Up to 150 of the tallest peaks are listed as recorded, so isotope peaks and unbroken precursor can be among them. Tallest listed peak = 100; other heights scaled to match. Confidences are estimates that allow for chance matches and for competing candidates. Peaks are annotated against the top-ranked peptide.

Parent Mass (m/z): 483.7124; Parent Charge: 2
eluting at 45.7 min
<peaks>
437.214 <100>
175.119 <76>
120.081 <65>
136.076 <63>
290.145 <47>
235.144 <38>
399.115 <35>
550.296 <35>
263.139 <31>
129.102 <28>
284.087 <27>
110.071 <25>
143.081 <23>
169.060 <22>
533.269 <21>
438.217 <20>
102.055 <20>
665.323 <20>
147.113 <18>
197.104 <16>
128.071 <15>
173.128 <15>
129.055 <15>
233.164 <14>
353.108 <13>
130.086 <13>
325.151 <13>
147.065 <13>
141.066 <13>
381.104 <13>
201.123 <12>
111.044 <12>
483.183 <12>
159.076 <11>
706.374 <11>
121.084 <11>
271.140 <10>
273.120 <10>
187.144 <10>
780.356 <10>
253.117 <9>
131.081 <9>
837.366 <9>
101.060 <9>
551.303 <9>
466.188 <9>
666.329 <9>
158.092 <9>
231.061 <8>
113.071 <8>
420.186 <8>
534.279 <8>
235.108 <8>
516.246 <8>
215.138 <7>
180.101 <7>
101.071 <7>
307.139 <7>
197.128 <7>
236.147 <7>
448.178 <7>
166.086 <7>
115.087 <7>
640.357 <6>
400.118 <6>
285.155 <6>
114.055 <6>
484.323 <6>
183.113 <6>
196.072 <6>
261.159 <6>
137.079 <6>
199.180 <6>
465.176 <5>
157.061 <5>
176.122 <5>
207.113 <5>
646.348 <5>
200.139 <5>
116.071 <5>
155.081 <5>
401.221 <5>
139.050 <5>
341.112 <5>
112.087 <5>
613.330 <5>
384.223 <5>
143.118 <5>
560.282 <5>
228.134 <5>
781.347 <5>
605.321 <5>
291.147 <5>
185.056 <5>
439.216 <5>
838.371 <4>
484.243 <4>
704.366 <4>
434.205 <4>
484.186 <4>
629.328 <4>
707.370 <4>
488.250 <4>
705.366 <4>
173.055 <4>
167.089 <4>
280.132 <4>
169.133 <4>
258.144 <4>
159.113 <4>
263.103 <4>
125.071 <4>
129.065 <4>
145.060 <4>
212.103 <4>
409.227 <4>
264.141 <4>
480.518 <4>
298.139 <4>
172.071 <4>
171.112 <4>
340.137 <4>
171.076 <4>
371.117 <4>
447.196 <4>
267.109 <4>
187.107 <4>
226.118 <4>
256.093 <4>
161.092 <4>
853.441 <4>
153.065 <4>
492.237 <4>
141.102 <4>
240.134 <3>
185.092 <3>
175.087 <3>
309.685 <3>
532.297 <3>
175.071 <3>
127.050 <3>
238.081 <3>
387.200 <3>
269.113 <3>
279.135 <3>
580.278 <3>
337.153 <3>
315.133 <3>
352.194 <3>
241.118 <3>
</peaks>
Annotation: 175.119 y1 +R; 290.145 y2 +D; 437.214 y3 +F; 550.296 y4 +L; 665.323 y5 +D; 780.356 y6 +D; 837.366 y7 +G; 158.092 y1-NH3; 273.120 y2-NH3; 420.186 y3-NH3; 533.269 y4-NH3; 169.060 b2-H2O; 284.087 b3-H2O; 399.115 b4-H2O; 102.055 a1; 159.076 a2; 145.060 int GD-CO; 173.055 int GD; 231.061 int DD; 233.164 int LF-CO; 235.108 int FD-CO; 261.159 int LF; 263.103 int FD; 112.087 imm. R-NH3; 120.081 imm. F; 121.084 imm. F iso1; 176.122 y1 iso1; 291.147 y2 iso1; 400.118 b4-H2O iso1; 438.217 y3 iso1; 439.216 y3 iso2; 551.303 y4 iso1; 666.329 y5 iso1; 838.371 y7 iso1
Interpretation: EGDDLFDR
Estimated probability: 0.99
Formula: C40H59N11O17
Precursor mass error: +1.2 ppm
Matched intensity: 43%
Bonds covered: 7 of 7
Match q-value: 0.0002
Order taken from the database: none

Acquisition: In terms of species, the sample is from Drosophila melanogaster. Cleavage enzyme: trypsin. How were the spectra acquired? On Q Exactive, using HCD.